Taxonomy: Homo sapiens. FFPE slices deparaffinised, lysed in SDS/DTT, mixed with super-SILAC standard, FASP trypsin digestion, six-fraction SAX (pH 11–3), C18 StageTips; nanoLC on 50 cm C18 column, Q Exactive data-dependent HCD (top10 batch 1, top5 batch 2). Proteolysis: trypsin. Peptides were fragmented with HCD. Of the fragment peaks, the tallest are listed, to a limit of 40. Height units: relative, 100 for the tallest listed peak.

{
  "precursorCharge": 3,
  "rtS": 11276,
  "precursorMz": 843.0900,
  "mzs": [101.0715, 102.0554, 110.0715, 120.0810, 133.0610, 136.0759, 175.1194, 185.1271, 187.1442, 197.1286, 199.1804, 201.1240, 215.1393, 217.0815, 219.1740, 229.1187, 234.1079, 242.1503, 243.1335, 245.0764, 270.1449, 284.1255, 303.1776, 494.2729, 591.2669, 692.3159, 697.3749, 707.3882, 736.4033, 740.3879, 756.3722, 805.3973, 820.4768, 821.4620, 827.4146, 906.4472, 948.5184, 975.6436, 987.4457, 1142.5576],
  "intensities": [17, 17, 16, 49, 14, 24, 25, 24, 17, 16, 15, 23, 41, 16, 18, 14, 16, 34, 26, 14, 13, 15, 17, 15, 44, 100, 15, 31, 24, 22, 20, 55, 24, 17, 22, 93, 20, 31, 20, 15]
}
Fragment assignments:
175.1194 → y1+
303.1776 → y3+
591.2669 → y5+
692.3159 → y6+
805.3973 → y7+
906.4472 → y8+
243.1335 → b2+
736.4033 → b6+
215.1393 → a2+
201.1240 → internal-VT
217.0815 → internal-ED-CO
245.0764 → internal-ED
494.2729 → internal-PPWI
707.3882 → internal-PPWINV
101.0715 → immonium Q
102.0554 → immonium E
Leading candidate: LEPPWINVLQ[Deamidated]EDSVTLTC[Carbamidomethyl]QGAR (about even, 45%) / LEPPWIN[Deamidated]VLQEDSVTLTC[Carbamidomethyl]QGAR (about even, 40%) / LEPPWINVLQEDSVTLTC[Carbamidomethyl]QGAR with an M+1 precursor (less likely, 5%)
Protein: Low affinity immunoglobulin gamma Fc region receptor II-a (FCGR2A, P12318) | Position in protein: 45-66 | Neutral mass: 2526.248 Da